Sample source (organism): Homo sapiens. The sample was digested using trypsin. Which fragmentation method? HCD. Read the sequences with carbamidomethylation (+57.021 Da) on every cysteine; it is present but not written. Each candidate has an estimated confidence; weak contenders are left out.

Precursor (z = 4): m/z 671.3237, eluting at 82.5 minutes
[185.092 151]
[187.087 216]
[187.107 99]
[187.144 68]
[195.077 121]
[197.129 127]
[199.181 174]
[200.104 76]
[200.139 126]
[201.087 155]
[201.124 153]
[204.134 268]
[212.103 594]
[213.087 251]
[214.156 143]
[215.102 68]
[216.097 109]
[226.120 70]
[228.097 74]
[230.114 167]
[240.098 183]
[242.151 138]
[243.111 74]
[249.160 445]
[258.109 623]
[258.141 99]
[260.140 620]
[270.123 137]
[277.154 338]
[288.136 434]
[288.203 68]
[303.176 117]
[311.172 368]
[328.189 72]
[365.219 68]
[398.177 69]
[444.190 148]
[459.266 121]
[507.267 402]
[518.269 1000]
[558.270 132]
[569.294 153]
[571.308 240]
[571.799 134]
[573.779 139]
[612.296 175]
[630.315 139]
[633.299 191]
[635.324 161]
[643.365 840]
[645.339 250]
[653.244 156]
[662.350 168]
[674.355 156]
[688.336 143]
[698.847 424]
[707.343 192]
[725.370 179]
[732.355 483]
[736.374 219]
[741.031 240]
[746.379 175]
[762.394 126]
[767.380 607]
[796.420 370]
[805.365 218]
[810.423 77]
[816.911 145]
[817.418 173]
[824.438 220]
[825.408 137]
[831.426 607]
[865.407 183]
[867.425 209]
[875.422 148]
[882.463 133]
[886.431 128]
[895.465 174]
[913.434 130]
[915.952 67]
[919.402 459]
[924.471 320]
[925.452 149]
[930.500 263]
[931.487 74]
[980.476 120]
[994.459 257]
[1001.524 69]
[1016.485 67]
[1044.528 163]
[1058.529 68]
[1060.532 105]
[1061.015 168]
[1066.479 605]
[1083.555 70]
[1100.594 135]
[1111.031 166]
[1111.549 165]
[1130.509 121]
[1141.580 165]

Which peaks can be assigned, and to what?
212.103 int(TGA-H2O), 230.114 int(TGA), 258.109 b3-H2O, 444.190 b4-H2O, 518.269 y5, 573.779 y10++, 630.315 y11++, 633.299 y6, 688.336 y18+++, 698.847 y12++, 707.343 y19+++, 741.031 y20+++, 746.379 y7, 767.380 y13++, 816.911 y14++, 817.418 y14++ isotope, 867.425 y15++, 875.422 y8, 915.952 y16-NH3++, 924.471 y16++, 1016.485 b18-H2O++, 1060.532 y19++, 1111.031 y20++

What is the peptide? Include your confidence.
SSTWTGSQNTVHHIRDEIDTGANR
Probability correct: 99%

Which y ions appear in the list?
y5, y6, y7, y8, y10, y11, y12, y13, y14, y15, y16, y18, y19 and y20.

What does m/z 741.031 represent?
Ion: y20+++. m/z: 741.031. Corresponds to the last 20 residues (TGSQNTVHHIRDEIDTGANR), charge 3+.